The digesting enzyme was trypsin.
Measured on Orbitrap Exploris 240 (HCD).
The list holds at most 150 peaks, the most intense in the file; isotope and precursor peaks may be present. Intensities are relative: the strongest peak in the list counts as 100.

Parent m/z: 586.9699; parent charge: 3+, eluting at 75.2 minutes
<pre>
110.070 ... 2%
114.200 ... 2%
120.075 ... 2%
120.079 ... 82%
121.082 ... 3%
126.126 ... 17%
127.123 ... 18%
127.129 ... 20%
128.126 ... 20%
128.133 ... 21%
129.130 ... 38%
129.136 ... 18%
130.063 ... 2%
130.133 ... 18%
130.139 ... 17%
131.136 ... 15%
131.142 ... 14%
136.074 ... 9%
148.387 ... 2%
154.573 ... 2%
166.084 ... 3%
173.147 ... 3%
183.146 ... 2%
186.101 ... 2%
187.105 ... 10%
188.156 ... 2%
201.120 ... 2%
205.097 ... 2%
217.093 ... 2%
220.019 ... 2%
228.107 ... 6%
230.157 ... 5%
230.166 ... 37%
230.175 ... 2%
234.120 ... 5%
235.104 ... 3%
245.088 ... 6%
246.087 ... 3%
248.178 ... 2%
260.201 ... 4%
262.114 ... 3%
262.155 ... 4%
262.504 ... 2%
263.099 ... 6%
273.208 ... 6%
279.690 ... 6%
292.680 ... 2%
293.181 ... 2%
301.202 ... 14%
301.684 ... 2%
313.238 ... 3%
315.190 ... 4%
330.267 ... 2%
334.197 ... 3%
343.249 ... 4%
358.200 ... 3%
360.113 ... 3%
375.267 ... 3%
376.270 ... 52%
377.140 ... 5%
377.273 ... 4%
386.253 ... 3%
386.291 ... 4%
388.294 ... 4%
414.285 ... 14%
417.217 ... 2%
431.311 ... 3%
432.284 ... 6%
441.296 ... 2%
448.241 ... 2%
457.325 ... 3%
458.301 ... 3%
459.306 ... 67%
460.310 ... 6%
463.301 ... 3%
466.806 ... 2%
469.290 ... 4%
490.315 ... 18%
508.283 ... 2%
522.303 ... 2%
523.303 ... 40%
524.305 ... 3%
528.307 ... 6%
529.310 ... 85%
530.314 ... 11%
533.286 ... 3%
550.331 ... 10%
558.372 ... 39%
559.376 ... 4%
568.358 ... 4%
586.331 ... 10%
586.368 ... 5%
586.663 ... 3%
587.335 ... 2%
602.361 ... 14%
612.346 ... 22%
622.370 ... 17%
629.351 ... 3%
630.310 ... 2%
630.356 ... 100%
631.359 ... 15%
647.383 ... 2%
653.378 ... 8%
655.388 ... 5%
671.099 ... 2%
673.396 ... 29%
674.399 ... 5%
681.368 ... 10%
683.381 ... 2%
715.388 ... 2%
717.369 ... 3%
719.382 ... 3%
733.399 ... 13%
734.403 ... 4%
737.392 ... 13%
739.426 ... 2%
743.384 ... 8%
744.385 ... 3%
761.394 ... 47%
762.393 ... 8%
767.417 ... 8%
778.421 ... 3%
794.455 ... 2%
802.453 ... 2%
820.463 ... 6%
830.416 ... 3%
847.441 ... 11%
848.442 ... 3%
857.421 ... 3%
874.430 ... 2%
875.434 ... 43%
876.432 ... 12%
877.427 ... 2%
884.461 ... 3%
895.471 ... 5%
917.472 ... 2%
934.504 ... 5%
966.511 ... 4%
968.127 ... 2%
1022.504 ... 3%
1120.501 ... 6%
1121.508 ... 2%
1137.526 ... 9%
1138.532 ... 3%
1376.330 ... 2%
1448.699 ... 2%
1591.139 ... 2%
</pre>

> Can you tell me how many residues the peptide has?
Its length is 11 residues.

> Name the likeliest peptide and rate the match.
[+229.1629]-ALDTMNFDVM[+15.9949]K[+229.1629] (0.99)

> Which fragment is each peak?
376.27 is y1, 523.30 is y2, 262.16 is y2^2+, 622.37 is y3, 737.39 is y4, 884.46 is y5, 301.20 is b1, 414.29 is b2, 529.31 is b3, 630.36 is b4, 761.39 is b5, 875.43 is b6, 1022.50 is b7, 1137.53 is b8, 459.31 is y2-CH4SO, 230.16 is y2-CH4SO^2+, 558.37 is y3-CH4SO, 673.40 is y4-CH4SO, 719.38 is y4-H2O, 820.46 is y5-CH4SO, 934.50 is y6-CH4SO, 612.35 is b4-H2O, 743.38 is b5-H2O, 857.42 is b6-H2O, 1120.50 is b8-NH3, 273.21 is a1, 386.29 is a2, 602.36 is a4, 733.40 is a5, 847.44 is a6, 234.12 is int NF-CO, 235.10 is int FD-CO, 246.09 is int MN, 262.11 is int NF, 263.10 is int FD, 377.14 is int NFD, 120.08 is immonium F, 230.17 is tag ion, 126.13 is reporter, 127.12 is reporter, 127.13 is reporter, 128.13 is reporter, 128.13 is reporter, 129.13 is reporter, 129.14 is reporter, 130.13 is reporter, 130.14 is reporter, 131.14 is reporter, 131.14 is reporter, 121.08 is immonium F 13C, 377.27 is y1 13C, 460.31 is y2-CH4SO 13C, 524.31 is y2 13C, 530.31 is b3 13C, 559.38 is y3-CH4SO 13C, 631.36 is b4 13C, 674.40 is y4-CH4SO 13C, 734.40 is a5 13C, 744.39 is b5-H2O 13C, 762.39 is b5 13C, 848.44 is a6 13C, 876.43 is b6 13C, 877.43 is b6 13C2, 1121.51 is b8-NH3 13C, 1138.53 is b8 13C
Likely co-fragmented peptide: [+229.1629]-IFYNQAIMSSK[+229.1629] (3+, m/z 587.32): 463.30 is y2, 490.32 is b2, 550.33 is y3, 653.38 is b3, 681.37 is y4, 767.42 is b4, 794.46 is y5, 895.47 is b5, 966.51 is b6